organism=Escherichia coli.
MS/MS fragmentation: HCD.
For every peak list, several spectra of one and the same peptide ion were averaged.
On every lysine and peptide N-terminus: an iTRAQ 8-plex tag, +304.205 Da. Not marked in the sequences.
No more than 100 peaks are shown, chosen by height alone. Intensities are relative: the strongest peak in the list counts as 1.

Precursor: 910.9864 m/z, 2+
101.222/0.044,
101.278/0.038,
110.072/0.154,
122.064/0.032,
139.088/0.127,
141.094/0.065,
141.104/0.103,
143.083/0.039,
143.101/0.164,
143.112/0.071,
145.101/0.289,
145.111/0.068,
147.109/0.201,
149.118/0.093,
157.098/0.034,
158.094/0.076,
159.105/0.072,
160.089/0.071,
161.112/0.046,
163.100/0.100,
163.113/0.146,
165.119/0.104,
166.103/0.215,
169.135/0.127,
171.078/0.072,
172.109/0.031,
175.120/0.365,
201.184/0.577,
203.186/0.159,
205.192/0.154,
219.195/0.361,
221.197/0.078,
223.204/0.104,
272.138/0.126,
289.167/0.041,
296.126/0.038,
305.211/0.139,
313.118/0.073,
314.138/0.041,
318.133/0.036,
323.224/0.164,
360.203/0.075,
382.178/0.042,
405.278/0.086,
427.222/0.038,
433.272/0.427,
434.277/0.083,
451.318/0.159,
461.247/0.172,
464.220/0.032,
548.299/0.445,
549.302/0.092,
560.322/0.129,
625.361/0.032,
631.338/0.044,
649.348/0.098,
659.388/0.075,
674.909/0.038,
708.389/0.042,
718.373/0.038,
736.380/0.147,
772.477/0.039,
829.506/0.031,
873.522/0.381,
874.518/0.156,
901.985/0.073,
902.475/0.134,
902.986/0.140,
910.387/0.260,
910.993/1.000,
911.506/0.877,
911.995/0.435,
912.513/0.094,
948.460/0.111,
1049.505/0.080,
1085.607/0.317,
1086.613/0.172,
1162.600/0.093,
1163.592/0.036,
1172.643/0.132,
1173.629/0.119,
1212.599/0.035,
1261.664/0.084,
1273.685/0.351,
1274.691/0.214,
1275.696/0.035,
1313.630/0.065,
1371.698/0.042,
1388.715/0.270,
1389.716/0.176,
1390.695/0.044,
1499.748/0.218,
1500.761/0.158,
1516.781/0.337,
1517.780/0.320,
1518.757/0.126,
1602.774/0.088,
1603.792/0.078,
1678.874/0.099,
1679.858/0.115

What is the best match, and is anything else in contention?
1. QDTSPDTLVVTANR, probability 99%

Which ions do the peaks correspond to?
910.993 [p++]; 911.506 [p++ iso1]; 548.299 [b2]; 911.995 [p++ iso2]; 433.272 [b1]; 873.522 [y8]; 175.120 [y1]; 1273.685 [y12]; 1085.607 [y10]; 1388.715 [y13]; 1274.691 [y12 iso1]; 1389.716 [y13 iso1]; 461.247 [y4]; 1086.613 [y10 iso1]; 874.518 [y8 iso1]; 736.380 [b4]; 902.986 [p-NH3++ iso1]; 305.211 [whole tag]; 902.475 [p-NH3++]; 1172.643 [y11]; 560.322 [y5]; 272.138 [y2-NH3]; 1173.629 [y11 iso1]; 948.460 [b6]; 649.348 [b3]; 1162.600 [b8]; 549.302 [b2 iso1]; 405.278 [a1]; 1261.664 [b9]; 434.277 [b1 iso1]; 1049.505 [b7]; 158.094 [y1-NH3]; 360.203 [y3]; 659.388 [y6]; 901.985 [p-H2O++]; 631.338 [b3-H2O]; 708.389 [a4]; 1371.698 [y13-NH3]; 314.138 [PDT internal]; 289.167 [y2]; 772.477 [y7]; 718.373 [b4-H2O]; 427.222 [PDTL internal]; 296.126 [PDT-H2O internal]; 1163.592 [b8 iso1]; 1275.696 [y12 iso2]; 625.361 [PDTLVV internal]

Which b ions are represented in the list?
b1, b2, b3, b4, b6, b7, b8 and b9.

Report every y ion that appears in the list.
y1, y2, y3, y4, y5, y6, y7, y8, y10, y11, y12 and y13.

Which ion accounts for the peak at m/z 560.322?
The peak at m/z 560.322 is assigned to y5, which represents the last 5 residues (VTANR), charge 1+.

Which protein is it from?
Vitamin B12 transporter BtuB (btuB, P06129), residues 21 to 34.